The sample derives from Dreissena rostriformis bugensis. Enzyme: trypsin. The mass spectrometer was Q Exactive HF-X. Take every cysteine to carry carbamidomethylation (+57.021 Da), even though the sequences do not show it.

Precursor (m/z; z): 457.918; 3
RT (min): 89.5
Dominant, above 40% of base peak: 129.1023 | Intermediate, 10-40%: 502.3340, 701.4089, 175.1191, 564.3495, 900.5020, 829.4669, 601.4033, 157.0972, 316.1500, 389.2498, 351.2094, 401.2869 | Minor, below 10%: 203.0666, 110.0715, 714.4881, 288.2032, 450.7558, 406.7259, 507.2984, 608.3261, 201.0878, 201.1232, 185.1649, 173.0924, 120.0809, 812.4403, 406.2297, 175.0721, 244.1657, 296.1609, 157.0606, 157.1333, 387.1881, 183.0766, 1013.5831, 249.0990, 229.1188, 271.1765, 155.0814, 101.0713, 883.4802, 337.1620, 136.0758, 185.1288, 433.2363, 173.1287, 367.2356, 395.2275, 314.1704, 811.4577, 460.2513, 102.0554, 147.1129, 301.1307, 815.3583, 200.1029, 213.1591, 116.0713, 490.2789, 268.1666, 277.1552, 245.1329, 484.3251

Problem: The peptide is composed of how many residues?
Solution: Length: 12 residues.

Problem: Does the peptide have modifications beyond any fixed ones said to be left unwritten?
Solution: No modification to report.

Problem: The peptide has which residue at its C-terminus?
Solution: R, arginine.

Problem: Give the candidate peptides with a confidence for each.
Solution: GVSDLAQHYLIR
Estimated confidence: almost certain

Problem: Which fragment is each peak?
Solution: imm. Q (101.07); imm. H (110.07); a2+ (129.10); imm. Y (136.08); b2+ (157.10); internal LA-CO (157.13); internal SD-CO (175.07); y1+ (175.12); internal LA (185.13); internal AQ (200.10); internal DL-CO (201.12); internal SD (203.07); internal DL (229.12); y2-NH3+ (271.18); internal YL (277.16); y2+ (288.20); internal HY (301.13); internal SDL (316.15); internal AQH (337.16); y5++ (351.21); internal SDLA (387.19); y3+ (401.29); y6-NH3++ (406.73); y7++ (450.76); y8++ (507.30); y4+ (564.35); y10++ (608.33); y5+ (701.41); y6-NH3+ (812.44); y6+ (829.47); y7-NH3+ (883.48); y7+ (900.50); y8+ (1013.58)

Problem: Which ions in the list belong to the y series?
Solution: y1, y2, y3, y4, y5, y6, y7, y8 and y10.

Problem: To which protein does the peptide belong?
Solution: T-complex protein 1 subunit gamma (DPMN_107594, A0A9D4K767, Dreissena polymorpha), residues 295 to 306; number of other genes with the same peptide: 1.

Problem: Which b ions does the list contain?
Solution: b2.

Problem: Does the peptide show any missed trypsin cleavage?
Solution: No site was missed.